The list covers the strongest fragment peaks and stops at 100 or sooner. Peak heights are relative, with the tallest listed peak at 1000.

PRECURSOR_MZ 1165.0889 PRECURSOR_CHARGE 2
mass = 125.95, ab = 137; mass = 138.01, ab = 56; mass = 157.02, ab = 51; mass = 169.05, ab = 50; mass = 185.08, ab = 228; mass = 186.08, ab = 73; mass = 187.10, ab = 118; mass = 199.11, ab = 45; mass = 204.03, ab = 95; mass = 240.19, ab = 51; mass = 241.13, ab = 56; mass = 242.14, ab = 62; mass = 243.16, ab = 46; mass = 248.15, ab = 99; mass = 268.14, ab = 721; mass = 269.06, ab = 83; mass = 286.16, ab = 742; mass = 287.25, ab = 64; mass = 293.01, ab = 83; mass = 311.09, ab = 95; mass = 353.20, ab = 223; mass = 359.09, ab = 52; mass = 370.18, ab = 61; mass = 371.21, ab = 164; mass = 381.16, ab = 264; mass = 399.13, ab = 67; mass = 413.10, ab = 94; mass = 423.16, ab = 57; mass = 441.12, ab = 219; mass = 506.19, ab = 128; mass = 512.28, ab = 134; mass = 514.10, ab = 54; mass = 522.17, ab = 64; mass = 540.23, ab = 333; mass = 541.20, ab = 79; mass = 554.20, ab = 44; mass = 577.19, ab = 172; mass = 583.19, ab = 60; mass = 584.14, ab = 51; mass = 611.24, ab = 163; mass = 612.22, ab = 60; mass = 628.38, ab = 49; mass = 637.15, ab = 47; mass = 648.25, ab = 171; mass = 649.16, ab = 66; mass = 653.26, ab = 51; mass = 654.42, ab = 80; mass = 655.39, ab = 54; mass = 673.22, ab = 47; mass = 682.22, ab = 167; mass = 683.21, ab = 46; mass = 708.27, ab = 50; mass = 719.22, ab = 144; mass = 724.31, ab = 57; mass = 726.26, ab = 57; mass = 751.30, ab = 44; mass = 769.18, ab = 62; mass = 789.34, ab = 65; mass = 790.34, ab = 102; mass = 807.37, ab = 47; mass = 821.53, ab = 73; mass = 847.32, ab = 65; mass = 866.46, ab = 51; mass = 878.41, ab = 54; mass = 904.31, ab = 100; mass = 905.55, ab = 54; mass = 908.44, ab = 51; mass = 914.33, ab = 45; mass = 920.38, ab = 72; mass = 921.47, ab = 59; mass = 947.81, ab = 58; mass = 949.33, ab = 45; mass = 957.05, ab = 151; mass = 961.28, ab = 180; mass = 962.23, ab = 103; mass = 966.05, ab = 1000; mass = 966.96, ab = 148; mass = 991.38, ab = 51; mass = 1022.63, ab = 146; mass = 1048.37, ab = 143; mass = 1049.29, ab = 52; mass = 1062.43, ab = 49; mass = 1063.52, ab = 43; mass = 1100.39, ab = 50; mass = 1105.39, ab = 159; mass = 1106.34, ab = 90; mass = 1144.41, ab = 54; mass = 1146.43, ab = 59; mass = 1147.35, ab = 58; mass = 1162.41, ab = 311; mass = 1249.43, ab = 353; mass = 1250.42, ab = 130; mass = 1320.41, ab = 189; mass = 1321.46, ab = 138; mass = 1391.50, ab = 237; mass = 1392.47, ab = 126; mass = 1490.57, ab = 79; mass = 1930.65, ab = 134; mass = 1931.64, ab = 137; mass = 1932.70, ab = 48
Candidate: LATIPTGGGAVAASGGSGGGAAAAEETK (0.99)
Chemical formula: C96H161N29O38
Monoisotopic mass: 2328.1557 Da
Precursor error: +3.2 ppm
Matched intensity: 62%
Bond coverage: 19 of 27
From protein: Large ribosomal subunit protein P2 (A0A913Y944)
Protein positions: 62-89
Neutral mass: 2328.163 Da
Stretches of unproven order: L1-A2, P5-A10, T27-K28
Peak annotations:
- y2, 248.15
- y4, 506.19
- y5, 577.19
- y6, 648.25
- y7, 719.22
- y8, 790.34
- y9, 847.32
- y10, 904.31
- y11, 961.28
- y12, 1048.37
- y13, 1105.39
- y14, 1162.41
- y15, 1249.43
- y16, 1320.41
- y17, 1391.50
- y18, 1490.57
- y24, 1930.65
- y24 2+, 966.05
- y25 2+, 1022.63
- b2, 185.08
- b3, 286.16
- b4, 399.13
- y3-H2O, 359.09
- y14-H2O, 1144.41
- y24-H2O 2+, 957.05
- b3-H2O, 268.14
- b4-H2O, 381.16
- b9-NH3, 751.30
- b11-H2O, 920.38
- b12-H2O, 991.38
- b13-H2O, 1062.43
- a2, 157.02
- a4, 371.21
- y6 M+1, 649.16
- y11 M+1, 962.23
- y12 M+1, 1049.29
- y13 M+1, 1106.34
- y15 M+1, 1250.42
- y16 M+1, 1321.46
- y17 M+1, 1392.47
- y24 M+1, 1931.64

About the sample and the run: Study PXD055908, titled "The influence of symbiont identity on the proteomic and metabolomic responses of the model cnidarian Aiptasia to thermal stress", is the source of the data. Species of origin: Exaiptasia diaphana. Sample details: material: host tissue fraction (symbionts removed). Enzyme: trypsin. Which instrument and fragmentation? Orbitrap Fusion Lumos and HCD. Fragment tolerance: 0.5 m/z.